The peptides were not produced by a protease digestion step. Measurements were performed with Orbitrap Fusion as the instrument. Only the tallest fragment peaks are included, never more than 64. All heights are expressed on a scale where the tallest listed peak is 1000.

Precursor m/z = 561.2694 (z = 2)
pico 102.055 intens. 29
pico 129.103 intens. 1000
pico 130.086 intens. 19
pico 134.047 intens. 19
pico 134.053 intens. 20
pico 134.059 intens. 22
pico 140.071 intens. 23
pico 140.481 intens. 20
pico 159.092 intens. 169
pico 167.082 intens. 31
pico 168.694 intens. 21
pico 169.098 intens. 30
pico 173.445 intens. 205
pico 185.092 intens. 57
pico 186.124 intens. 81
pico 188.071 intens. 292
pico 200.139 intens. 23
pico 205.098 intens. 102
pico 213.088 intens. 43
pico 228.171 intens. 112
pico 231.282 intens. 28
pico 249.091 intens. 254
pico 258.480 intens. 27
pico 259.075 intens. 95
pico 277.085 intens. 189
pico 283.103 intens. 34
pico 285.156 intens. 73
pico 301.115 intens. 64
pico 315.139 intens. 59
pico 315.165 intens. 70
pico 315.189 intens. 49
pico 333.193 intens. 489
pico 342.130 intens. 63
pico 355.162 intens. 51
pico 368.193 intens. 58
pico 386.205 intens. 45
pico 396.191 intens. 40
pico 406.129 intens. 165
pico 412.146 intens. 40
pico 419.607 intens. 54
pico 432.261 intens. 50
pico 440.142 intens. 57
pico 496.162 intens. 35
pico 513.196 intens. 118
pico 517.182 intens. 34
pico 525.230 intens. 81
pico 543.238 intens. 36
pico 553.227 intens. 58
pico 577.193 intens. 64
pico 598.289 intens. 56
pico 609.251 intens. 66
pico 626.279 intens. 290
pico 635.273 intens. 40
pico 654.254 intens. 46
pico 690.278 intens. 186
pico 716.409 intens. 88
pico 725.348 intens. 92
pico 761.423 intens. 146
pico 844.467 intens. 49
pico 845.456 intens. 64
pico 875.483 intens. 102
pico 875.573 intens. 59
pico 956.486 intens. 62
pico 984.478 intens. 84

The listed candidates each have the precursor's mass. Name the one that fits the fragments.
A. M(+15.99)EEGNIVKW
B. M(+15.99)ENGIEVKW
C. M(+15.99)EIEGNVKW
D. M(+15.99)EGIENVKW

Chosen: A (M(+15.99)EEGNIVKW).

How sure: 99%
Identified fragments:
| m/z | ion |
|---|---|
| 205.10 | y1 |
| 333.19 | y2 |
| 432.26 | y3 |
| 716.41 | y6 |
| 845.46 | y7 |
| 277.09 | b2 |
| 406.13 | b3 |
| 577.19 | b5 |
| 690.28 | b6 |
| 956.49 | y8-H2O |
| 213.09 | b2-CH4SO |
| 259.08 | b2-H2O |
| 342.13 | b3-CH4SO |
| 513.20 | b5-CH4SO |
| 626.28 | b6-CH4SO |
| 725.35 | b7-CH4SO |
| 249.09 | a2 |
| 283.10 | internal EGN-H2O |
| 285.16 | internal GNI |
| 301.12 | internal EGN |
| 102.06 | imm(E) |
| 159.09 | imm(W) |